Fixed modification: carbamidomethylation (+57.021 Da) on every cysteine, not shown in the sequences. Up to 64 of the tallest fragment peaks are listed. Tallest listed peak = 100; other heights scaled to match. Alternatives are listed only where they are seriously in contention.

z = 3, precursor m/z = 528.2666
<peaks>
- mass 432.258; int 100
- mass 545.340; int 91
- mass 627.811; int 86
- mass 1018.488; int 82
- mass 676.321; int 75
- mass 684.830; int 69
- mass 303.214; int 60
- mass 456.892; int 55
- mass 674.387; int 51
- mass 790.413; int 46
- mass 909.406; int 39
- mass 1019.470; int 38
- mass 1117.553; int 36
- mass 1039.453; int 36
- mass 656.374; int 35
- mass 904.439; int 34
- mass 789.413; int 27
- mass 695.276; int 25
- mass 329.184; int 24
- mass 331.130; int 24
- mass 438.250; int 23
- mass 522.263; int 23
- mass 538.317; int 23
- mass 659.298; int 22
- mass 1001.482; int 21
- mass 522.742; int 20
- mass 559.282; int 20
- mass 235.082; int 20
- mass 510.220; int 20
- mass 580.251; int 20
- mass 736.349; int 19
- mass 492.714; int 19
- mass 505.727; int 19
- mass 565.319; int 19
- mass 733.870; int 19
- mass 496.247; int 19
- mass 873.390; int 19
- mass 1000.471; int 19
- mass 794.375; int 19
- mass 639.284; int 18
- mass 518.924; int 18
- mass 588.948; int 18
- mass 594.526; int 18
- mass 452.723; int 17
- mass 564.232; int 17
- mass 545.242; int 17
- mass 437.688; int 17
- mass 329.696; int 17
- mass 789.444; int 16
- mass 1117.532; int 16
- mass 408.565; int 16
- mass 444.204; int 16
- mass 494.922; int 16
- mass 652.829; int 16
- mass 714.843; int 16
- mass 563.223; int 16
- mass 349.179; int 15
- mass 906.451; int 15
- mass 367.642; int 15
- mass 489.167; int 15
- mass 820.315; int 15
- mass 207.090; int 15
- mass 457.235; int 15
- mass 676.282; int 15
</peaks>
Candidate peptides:
1. TINHVNDDELEKR (99%)
PTMs: none
Share of listed intensity explained: 56%
Bonds covered: 10 of 12
Observed mass: 1581.778 Da
What each peak is: 303.214 [y2]; 329.184 [b3]; 432.258 [y3]; 444.204 [y7-17^2]; 452.723 [y7^2]; 456.892 [y11^3]; 522.263 [parent-18^3]; 545.340 [y4]; 559.282 [y9^2]; 565.319 [b5]; 627.811 [y10^2]; 656.374 [y5-18]; 674.387 [y5]; 676.321 [y11-17^2]; 684.830 [y11^2]; 789.413 [y6]; 794.375 [b7]; 904.439 [y7]; 909.406 [b8]; 1000.471 [y8-18]; 1001.482 [y8-18 iso1]; 1018.488 [y8]; 1117.553 [y9]

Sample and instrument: Sample origin: Adineta vaga. Conditions of this sample: material: whole animal soluble protein extract. Digestion: trypsin. For these measurements the instrument was timsTOF Pro.